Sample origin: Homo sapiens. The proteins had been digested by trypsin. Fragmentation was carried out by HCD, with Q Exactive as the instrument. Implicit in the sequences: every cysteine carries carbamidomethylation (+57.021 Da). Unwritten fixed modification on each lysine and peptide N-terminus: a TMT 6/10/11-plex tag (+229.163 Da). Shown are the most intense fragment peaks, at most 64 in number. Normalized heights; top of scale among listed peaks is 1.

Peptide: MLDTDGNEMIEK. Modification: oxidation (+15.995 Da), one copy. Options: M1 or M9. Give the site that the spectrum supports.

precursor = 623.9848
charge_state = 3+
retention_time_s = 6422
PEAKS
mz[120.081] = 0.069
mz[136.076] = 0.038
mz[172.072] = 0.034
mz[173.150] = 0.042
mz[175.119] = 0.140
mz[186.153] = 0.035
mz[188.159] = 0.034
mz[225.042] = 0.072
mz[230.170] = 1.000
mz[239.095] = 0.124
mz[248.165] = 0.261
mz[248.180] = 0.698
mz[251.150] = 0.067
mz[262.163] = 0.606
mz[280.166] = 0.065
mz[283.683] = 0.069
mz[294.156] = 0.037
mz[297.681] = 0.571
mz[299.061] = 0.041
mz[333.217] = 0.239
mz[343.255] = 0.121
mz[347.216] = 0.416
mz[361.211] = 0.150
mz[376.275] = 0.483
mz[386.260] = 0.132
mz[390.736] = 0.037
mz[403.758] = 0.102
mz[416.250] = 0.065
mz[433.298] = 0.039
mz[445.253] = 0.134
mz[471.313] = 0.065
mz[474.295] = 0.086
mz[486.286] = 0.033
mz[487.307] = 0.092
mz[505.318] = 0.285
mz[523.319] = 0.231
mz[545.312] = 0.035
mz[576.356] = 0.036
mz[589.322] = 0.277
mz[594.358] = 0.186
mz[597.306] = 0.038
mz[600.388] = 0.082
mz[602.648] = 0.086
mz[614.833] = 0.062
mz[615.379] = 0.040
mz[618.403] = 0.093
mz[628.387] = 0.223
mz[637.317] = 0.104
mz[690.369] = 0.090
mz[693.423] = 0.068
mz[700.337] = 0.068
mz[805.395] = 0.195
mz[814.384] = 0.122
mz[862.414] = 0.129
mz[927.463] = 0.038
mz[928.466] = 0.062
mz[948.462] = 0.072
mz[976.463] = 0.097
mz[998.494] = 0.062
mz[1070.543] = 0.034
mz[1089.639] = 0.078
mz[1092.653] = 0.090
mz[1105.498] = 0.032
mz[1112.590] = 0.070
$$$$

The modification is on M9: MLDTDGNEM[Oxidation]IEK. There is a fit between b1 at 361.211, b3 at 589.322 and b5 at 805.395 and M9, and none between b1 at 361.211, b3 at 589.322 and b5 at 805.395 and M1.

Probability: 0.99
Identified fragments: 230.170 (intact tag), 376.275 (y1), 505.318 (y2), 589.322 (b3), 333.217 (a1), 805.395 (b5), 361.211 (b1), 862.414 (b6), 976.463 (b7), 618.403 (y3), 487.307 (y2-H2O), 690.369 (b4), 474.295 (b2), 602.648 (prec-CH4SO 3+), 600.388 (y3-H2O), 948.462 (a7), 1105.498 (b8)